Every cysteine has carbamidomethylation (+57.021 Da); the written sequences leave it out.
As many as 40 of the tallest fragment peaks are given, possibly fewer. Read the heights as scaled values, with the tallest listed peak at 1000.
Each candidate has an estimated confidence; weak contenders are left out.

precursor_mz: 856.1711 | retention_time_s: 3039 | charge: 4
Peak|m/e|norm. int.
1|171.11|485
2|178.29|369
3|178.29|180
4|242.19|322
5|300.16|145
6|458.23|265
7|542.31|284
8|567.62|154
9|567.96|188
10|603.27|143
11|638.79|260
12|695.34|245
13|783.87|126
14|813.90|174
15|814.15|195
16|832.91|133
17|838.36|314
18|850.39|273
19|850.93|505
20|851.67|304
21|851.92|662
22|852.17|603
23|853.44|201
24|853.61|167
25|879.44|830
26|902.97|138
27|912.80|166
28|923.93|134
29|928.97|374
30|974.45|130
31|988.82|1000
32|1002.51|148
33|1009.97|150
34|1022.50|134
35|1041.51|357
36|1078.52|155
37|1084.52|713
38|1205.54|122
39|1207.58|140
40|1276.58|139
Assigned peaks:
542.31 → y6
1205.54 → y11
603.27 → y11^2+
1276.58 → y12
638.79 → y12^2+
695.34 → y13^2+
850.93 → y16^2+
567.62 → y16^3+
879.44 → y17^2+
928.97 → y18^2+
1002.51 → y19^2+
988.82 → y27^3+
1022.50 → y28^3+
1041.51 → y29^3+
1084.52 → y30^3+
171.11 → b2
300.16 → b3
458.23 → b5
832.91 → b15^2+
851.67 → precursor-18^4+
851.92 → precursor-17^4+
242.19 → int. LK
567.96 → y16^3+ isotope
852.17 → precursor-17^4+ isotope
Proposed sequence: AVEGTPFECLKDAFVGPTLIAYSM[Oxidation]EHPGAAAR
Confidence: high, 90%
Alternative assignments: none close
Modifications: oxidation on M24; Elemental formula: C152H233N39O47S2; Calculated monoisotopic mass: 3420.6482 Da; Error: +2.1 ppm; Intensity explained: 74%; Bonds covered: 12 of 31; Observed mass: 3420.655 Da; Residues the ladder does not order: A1-V2, P6-A13, P17-L19, Y22-H26, P27-R32

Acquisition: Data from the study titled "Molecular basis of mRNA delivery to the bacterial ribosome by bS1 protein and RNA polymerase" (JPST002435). Material from Escherichia coli was analysed. The sample: fraction: peptide SEC fraction 5. Protein digestion was performed with trypsin. The instrument was Orbitrap Fusion Lumos, and the fragmentation method was HCD.